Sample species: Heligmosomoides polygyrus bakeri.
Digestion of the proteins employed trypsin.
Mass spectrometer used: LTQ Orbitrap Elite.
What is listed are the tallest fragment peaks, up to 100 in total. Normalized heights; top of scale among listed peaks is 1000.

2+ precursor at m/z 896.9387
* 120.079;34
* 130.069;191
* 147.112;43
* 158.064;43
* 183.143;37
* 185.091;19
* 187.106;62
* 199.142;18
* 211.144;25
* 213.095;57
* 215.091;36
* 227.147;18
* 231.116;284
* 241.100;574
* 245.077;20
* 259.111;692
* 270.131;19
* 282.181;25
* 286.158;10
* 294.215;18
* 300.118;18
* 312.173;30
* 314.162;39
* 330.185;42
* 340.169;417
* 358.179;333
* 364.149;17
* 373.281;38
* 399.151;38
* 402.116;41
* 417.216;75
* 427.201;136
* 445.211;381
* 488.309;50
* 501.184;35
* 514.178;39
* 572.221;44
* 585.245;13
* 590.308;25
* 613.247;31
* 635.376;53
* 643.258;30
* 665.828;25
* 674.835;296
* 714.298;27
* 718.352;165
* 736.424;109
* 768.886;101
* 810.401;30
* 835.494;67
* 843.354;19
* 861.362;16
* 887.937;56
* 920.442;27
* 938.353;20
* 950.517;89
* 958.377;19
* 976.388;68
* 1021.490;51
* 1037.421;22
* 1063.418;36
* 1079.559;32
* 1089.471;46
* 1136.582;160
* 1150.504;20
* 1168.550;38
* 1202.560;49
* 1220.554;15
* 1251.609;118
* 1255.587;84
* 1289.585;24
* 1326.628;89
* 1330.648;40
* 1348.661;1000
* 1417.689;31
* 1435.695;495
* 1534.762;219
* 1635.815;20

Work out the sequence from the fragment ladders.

The precursor at m/z 896.9387 with charge 2+ has a neutral mass of 1791.863 Da.

y series, C-terminal end first, starting from the mass of water plus a proton (19.018):
y1 147.112: +128.094 = K
y3 373.281: +226.169 = a mass that would fit L/I + L/I
y4 488.309: +115.028 = D
y5 635.376: +147.067 = F
y6 736.424: +101.048 = T
y7 835.494: +99.070 = V
y8 950.517: +115.023 = D
y9 1079.559: +129.042 = E
y10 1136.582: +57.023 = G
y11 1251.609: +115.027 = D
y12 1348.661: +97.052 = P
y13 1435.695: +87.034 = S
y14 1534.762: +99.067 = V
y15 1635.815: +101.053 = T
Whole peptide (MH+) minus the last y ion: 157.06 = M with the terminal +26.02

b ladder, starting at 1.007 for a proton, read from the N-terminus:
b1 158.064: +157.057 = M with the terminal +26.02
b2 259.111: +101.047 = T
b3 358.179: +99.068 = V
b4 445.211: +87.032 = S
b? 843.354: +398.143 = a stretch of undetermined residues
b? 958.377: +115.023 = D

Together the steps give (+26)-MTVSPDGEDVTFD<226.169>K, with each open stretch written as its mass.

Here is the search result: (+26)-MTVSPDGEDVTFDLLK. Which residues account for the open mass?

LL accounts for the 226.169 gap (calc. 226.168).
Peptide mass: 1791.860 Da (calculated).

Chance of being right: 85%
Assignments: 147.112 y1 +K, 373.281 y3 +LL, 488.309 y4 +D, 635.376 y5 +F, 736.424 y6 +T, 835.494 y7 +V, 950.517 y8 +D, 1079.559 y9 +E, 1136.582 y10 +G, 1251.609 y11 +D, 1348.661 y12 +P, 674.835 y12++, 1435.695 y13 +S, 718.352 y13++, 1534.762 y14 +V, 1635.815 y15 +T, 158.064 b1 +(+26)-M, 259.111 b2 +T, 358.179 b3 +V, 445.211 b4 +S, 843.354 b8, 958.377 b9 +D, 1330.648 y12-H2O, 665.828 y12-H2O++, 1417.689 y13-H2O, 241.100 b2-H2O, 340.169 b3-H2O, 427.201 b4-H2O, 130.069 a1, 231.116 a2, 330.185 a3, 417.216 a4, 887.937 prec-H2O++, 185.091 internal SP, 187.106 internal VS, 245.077 internal ED, 300.118 internal SPD, 364.149 internal TFD, 399.151 internal PDGE, 514.178 internal PDGED, 613.247 internal PDGEDV, 120.079 imm F